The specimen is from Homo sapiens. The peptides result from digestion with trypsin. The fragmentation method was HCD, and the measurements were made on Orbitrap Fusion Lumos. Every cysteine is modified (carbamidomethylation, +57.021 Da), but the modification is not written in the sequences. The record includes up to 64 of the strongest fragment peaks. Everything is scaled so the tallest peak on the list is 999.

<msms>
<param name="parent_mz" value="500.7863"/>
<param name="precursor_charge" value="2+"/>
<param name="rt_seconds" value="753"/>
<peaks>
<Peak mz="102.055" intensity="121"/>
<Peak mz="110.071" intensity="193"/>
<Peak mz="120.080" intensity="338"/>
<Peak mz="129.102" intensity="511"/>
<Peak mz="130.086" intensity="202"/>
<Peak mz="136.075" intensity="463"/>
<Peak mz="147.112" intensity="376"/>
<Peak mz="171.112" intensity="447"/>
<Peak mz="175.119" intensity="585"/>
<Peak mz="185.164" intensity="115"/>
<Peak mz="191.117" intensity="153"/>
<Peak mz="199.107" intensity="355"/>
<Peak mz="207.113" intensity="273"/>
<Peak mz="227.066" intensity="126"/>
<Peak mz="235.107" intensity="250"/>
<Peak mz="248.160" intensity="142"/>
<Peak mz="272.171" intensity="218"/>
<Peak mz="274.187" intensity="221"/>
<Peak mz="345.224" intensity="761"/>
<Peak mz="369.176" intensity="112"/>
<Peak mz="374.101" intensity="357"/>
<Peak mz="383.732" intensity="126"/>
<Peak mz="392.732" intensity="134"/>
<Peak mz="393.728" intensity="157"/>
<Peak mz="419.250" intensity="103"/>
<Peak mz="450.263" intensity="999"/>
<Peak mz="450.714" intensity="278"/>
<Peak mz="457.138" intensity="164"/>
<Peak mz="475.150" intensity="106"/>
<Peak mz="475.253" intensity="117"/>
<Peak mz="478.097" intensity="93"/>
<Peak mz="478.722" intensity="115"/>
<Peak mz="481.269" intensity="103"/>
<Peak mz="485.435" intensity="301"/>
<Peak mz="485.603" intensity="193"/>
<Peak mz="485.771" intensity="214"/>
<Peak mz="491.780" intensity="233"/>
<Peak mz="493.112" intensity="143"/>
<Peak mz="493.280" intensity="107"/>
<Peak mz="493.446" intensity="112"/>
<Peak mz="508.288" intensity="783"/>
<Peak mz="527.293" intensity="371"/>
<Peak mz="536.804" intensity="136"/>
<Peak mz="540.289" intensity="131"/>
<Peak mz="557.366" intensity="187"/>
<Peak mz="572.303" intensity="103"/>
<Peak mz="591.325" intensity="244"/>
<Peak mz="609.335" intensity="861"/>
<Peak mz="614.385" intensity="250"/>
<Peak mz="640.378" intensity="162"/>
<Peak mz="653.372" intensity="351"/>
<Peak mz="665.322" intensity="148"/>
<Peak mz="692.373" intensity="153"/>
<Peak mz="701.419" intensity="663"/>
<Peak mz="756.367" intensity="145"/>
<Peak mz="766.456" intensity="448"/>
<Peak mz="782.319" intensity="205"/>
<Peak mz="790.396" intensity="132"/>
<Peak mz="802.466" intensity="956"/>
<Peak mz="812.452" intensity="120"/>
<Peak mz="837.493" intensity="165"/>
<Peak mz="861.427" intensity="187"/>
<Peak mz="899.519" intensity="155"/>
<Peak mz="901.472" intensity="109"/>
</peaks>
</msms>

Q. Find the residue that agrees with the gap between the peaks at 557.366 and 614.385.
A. The observed gap, 57.019, agrees with the residue mass of glycine (G), 57.021.

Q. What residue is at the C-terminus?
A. That is lysine (K).

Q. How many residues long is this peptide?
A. Its length is 10 residues.

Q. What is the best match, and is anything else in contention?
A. TPTSGPVITK
Conf.: 0.99

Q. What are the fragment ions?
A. 129.10 is y1-18; 130.09 is y1-17; 147.11 is y1; 171.11 is a2; 199.11 is b2; 248.16 is y2; 369.18 is b4-18; 392.73 is y8-18(2+); 450.26 is y9(2+); 491.78 is parent-18(2+); 557.37 is y5; 614.39 is y6; 701.42 is y7; 802.47 is y8; 899.52 is y9
Likely co-fragmented peptide: EDM(+15.99)TYAVR [z=2] - 175.12 is y1; 274.19 is y2; 345.22 is y3; 508.29 is y4; 609.34 is y5; 756.37 is y6